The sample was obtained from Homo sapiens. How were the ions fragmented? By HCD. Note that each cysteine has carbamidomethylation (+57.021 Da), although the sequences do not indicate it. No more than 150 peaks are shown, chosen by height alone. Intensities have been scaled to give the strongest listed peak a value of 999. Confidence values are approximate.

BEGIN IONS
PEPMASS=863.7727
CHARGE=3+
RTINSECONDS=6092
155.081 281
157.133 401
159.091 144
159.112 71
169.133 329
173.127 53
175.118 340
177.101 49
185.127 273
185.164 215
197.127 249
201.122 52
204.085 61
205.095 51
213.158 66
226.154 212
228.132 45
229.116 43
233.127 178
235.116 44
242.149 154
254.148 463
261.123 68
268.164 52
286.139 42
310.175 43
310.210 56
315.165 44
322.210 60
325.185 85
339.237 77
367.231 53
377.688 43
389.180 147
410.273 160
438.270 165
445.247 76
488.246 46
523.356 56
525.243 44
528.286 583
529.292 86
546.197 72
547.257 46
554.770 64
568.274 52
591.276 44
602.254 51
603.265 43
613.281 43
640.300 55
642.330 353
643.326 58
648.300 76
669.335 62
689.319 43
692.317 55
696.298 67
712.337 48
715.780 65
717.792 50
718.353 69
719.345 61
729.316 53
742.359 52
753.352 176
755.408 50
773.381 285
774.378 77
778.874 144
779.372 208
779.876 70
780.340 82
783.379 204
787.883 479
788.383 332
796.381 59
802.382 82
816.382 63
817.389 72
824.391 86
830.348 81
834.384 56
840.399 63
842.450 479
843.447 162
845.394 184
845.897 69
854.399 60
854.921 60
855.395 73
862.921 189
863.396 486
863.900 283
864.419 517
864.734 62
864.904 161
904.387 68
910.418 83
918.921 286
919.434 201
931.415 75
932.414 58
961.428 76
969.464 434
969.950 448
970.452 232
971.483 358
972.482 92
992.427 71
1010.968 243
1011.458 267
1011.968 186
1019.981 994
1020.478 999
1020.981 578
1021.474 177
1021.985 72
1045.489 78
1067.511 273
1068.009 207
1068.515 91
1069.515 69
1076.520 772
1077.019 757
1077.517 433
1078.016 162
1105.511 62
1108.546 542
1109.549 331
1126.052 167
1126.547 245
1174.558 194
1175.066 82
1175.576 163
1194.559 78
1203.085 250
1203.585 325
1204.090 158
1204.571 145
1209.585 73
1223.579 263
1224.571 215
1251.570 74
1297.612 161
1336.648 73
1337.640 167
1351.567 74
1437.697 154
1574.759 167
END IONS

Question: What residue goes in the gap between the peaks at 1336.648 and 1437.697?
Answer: Gap of 101.049 observed, consistent with residue mass 101.048 for threonine (T).

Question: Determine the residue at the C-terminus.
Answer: Arginine (R).

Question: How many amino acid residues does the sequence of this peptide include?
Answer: The peptide has 24 residues.

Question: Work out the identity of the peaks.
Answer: 175.118 -> y1 +R, 528.286 -> y5, 642.330 -> y6 +N, 755.408 -> y7 +L, 842.450 -> y8 +S, 971.483 -> y9 +E, 1108.546 -> y10 +H, 554.770 -> y10²⁺, 1223.579 -> y11 +D, 1336.648 -> y12 +L, 1437.697 -> y13 +T, 719.345 -> y13²⁺, 1574.759 -> y14 +H, 787.883 -> y14²⁺, 845.394 -> y15²⁺ +D, 918.921 -> y16²⁺ +F, 969.464 -> y17²⁺ +T, 1019.981 -> y18²⁺ +T, 1076.520 -> y19²⁺ +L, 1126.052 -> y20²⁺ +V, 1203.085 -> y22²⁺ +GP, 185.127 -> b2 +AL, 242.149 -> b3 +G, 438.270 -> b5 +PV, 778.874 -> y14-H2O²⁺, 779.372 -> y14-NH3²⁺, 910.418 -> y16-NH3²⁺, 1010.968 -> y18-H2O²⁺, 1011.458 -> y18-NH3²⁺, 1067.511 -> y19-H2O²⁺, 1194.559 -> y22-NH3²⁺, 157.133 -> a2, 410.273 -> a5, 155.081 -> internal GP, 169.133 -> internal PV-CO, 173.127 -> internal SL-CO, 185.164 -> internal VL-CO, 197.127 -> internal PV, 201.122 -> internal SL, 213.158 -> internal VL, 228.132 -> internal LN, 229.116 -> internal LD, 254.148 -> internal GPV, 268.164 -> internal LGP, 310.210 -> internal PVL, 315.165 -> internal SLN, 325.185 -> internal LNP, 367.231 -> internal LGPV, 529.292 -> y5+i, 779.876 -> y14-NH3²⁺+i, 788.383 -> y14²⁺+i, 843.447 -> y8+i, 845.897 -> y15²⁺+i, 972.482 -> y9+i, 1011.968 -> y18-NH3²⁺+i, 1020.478 -> y18²⁺+i, 1020.981 -> y18²⁺+2i, 1021.474 -> y18²⁺+3i, 1068.009 -> y19-H2O²⁺+i, 1068.515 -> y19-H2O²⁺+2i, 1077.019 -> y19²⁺+i, 1077.517 -> y19²⁺+2i, 1078.016 -> y19²⁺+3i, 1109.549 -> y10+i, 1126.547 -> y20²⁺+i, 1203.585 -> y22²⁺+i, 1204.090 -> y22²⁺+2i

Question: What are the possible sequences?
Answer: ALGPVLTTFDHTLDHESLNPGAQR
Conf.: firm

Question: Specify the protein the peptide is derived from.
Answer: Hexokinase-3 (HK3, P52790), residues 282 to 305.

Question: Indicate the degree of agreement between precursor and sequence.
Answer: theoretical_mz=863.7734; error=-0.8 ppm.

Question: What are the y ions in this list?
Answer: y1, y5, y6, y7, y8, y9, y10, y11, y12, y13, y14, y15, y16, y17, y18, y19, y20 and y22.

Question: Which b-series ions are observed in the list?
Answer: b2, b3 and b5.